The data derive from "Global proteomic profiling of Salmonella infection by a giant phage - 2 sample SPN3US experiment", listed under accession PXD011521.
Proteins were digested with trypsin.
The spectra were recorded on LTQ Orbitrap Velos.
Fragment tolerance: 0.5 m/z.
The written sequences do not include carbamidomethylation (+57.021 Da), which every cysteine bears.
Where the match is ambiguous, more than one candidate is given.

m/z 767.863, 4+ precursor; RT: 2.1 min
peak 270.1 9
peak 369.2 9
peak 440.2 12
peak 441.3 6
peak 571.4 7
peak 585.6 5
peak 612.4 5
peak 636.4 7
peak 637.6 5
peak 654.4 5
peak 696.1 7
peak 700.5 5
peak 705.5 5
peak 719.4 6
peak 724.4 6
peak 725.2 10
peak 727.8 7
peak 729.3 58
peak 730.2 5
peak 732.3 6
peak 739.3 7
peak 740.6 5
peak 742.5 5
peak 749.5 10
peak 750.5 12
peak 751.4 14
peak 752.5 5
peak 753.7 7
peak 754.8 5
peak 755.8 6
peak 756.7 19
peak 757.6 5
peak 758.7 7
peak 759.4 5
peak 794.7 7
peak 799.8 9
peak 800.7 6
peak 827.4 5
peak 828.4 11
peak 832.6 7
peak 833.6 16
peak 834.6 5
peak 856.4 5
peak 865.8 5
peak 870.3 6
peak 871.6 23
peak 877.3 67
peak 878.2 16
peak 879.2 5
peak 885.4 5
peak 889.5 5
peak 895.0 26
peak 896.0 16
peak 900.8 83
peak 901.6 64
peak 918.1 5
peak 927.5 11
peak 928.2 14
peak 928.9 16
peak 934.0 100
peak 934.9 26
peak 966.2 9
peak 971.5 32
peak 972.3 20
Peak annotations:
  612.4 y6
  759.4 y7 +F
  799.8 y23+++
  877.3 y25+++ +MT
  900.8 y26+++ +A
  934.0 y27+++ +V
  971.5 y28+++ +I
  270.1 b3 +GVI
  571.4 b6 +VAM
  927.5 y9-NH3
  654.4 b7-H2O
  369.2 y3 or b4
  440.2 y4 or b5
  833.6 y24+++ or y16-H2O++
Leading candidate: GVIVAMTLEEAEAAVHDM[Oxidation]LAGNAFGDAGHR
Estimated probability: 30%
Competing matches: GVIVAMTQEEAEAAVHDMLAGNAFGDAGHR isolated at M+1 [5%]; something else [65%]
Neutral mass: 3067.423 Da